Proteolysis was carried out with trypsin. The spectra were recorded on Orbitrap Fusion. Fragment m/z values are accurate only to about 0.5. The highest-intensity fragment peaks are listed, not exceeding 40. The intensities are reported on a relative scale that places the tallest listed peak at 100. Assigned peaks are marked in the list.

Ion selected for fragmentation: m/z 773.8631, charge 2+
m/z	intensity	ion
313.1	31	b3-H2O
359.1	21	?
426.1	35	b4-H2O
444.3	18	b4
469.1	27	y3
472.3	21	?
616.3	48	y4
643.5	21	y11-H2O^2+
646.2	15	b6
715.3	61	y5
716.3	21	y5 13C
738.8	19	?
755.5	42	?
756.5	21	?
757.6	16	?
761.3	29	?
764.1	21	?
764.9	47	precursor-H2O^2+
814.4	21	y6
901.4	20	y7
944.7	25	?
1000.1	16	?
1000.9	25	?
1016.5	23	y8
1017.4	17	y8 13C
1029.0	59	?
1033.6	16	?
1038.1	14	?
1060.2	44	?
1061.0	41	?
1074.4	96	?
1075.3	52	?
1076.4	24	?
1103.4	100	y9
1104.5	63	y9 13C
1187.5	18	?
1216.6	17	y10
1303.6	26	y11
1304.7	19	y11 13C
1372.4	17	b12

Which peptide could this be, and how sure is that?
DQSISDSVVM(+15.99)FFR, 0.99

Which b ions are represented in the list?
b4, b6 and b12.

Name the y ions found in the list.
y3, y4, y5, y6, y7, y8, y9, y10 and y11.

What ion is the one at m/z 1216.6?
The annotation at m/z 1216.6 is y10, which stands for the last 10 residues (ISDSVVMFFR), charge 1+.